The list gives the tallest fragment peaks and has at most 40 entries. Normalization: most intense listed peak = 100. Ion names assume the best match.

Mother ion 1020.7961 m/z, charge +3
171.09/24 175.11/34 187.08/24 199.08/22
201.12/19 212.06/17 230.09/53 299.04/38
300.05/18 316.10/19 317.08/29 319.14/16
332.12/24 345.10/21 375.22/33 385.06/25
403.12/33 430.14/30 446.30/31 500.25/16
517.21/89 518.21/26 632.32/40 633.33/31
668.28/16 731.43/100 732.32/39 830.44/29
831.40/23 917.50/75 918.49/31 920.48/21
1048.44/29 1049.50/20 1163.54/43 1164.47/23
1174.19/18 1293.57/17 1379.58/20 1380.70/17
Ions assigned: 175.11 (y1) | 375.22 (y3) | 446.30 (y4) | 517.21 (y5) | 632.32 (y6) | 731.43 (y7) | 830.44 (y8) | 917.50 (y9) | 1048.44 (y10) | 1163.54 (y11) | 1379.58 (y13) | 230.09 (b2) | 317.08 (b3) | 668.28 (b6) | 500.25 (y5-NH3) | 212.06 (b2-H2O) | 299.04 (b3-H2O) | 430.14 (b4-H2O) | 518.21 (y5 M+1) | 732.32 (y7 M+1) | 918.49 (y9 M+1) | 1049.50 (y10 M+1) | 1164.47 (y11 M+1) | 1380.70 (y13 M+1)
Leading candidate: NDSMYGISSLDAAVEGASEDMSVVDAASLR (confidence 0.90)
Theoretical neutral mass: 3059.3700 Da
Backbone bonds with an ion: 14 of 29
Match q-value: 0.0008
From protein: Mitochondrial fission factor (Mff, Q4KM98)
Location: 144-173
Taxon: Rattus norvegicus
Observed mass: 3059.366 Da
Residues whose order the peaks leave open: N1-D2, M4-G6, I7-A17, S18-E19, S28-L29

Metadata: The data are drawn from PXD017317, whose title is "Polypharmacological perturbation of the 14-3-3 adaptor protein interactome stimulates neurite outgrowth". The sample is from Rattus norvegicus. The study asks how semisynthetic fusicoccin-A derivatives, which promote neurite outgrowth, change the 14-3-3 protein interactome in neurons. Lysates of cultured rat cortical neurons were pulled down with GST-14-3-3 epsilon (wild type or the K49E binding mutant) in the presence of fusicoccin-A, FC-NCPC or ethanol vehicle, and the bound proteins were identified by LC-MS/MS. The sample: material: cortical neuron lysate; time: 7 days in vitro; extract: GST-14-3-3 epsilon pull-down. enzyme=trypsin. Instrument = Orbitrap Fusion. Low-resolution MS/MS; allow 0.5 m/z on fragment masses.